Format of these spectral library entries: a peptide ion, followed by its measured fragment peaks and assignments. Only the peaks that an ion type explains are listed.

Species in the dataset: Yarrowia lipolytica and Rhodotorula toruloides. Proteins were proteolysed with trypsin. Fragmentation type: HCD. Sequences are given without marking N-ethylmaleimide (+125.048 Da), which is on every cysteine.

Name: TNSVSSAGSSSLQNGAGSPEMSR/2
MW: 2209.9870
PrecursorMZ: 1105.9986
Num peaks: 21
216.098 15 b2
285.117 26 b3-H2O
303.128 24 b3
384.187 16 b4-H2O
393.189 13 y3
522.235 19 y4
619.285 100 y5
706.318 33 y6
763.338 85 y7
891.398 44 y9
1005.438 74 y10
1096.986 33 p-H2O²⁺
1133.495 69 y11
1246.577 43 y12
1333.607 40 y13
1420.644 47 y14
1507.699 39 y15
1564.691 85 y16
1635.722 37 y17
1722.772 37 y18
1809.803 31 y19
Confidence: 99%